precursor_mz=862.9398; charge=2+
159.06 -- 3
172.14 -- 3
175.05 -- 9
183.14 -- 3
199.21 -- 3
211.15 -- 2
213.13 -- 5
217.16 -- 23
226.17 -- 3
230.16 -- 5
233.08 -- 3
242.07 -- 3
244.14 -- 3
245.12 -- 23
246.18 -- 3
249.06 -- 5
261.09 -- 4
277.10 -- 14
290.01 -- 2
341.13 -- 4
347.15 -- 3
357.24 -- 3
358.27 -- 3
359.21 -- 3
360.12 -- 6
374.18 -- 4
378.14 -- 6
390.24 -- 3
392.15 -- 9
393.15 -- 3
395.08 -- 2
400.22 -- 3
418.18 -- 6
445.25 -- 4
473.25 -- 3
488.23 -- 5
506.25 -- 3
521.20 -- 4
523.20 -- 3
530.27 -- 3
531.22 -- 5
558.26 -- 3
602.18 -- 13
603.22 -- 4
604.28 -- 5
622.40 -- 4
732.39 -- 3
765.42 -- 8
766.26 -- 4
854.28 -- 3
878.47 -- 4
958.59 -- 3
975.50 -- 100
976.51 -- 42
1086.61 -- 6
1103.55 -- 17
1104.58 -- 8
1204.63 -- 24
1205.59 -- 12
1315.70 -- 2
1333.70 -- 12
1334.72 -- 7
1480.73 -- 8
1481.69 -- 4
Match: MLFETQPLYAIQDR (confidence 99%)
Modified residues: none
Precursor error: +2.7 ppm
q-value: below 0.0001
Protein: Xin actin-binding repeat-containing protein 2 (XIRP2, A4UGR9)
Protein's organism: Homo sapiens
Order taken from the database: M1-L2
Peaks accounted for:
- 175.05: y1
- 217.16: a2
- 245.12: b2
- 290.01: y2
- 374.18: b3-H2O
- 392.15: b3
- 393.15: b3 13C
- 400.22: y3-H2O
- 418.18: y3
- 488.23: y8^2
- 521.20: b4
- 531.22: y4
- 602.18: y5
- 603.22: y5 13C
- 604.28: b5-H2O
- 622.40: b5
- 732.39: b6-H2O
- 765.42: y6
- 766.26: y6 13C
- 878.47: y7
- 975.50: y8
- 976.51: y8 13C
- 1086.61: y9-NH3
- 1103.55: y9
- 1104.58: y9 13C
- 1204.63: y10
- 1205.59: y10 13C
- 1315.70: y11-H2O
- 1333.70: y11
- 1334.72: y11 13C
- 1480.73: y12
- 1481.69: y12 13C

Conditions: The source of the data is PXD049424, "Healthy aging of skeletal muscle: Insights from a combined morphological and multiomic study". Organism(s): Homo sapiens. Experimental condition: material: skeletal muscle biopsy; clinical group: healthy (no neuromuscular disorder); extract: whole tissue protein lysate, tryptic digest. Protein cleavage by trypsin. MS/MS on Orbitrap Fusion Lumos, fragmentation by HCD. Fragments were measured at unit resolution, so match them within 0.5 m/z.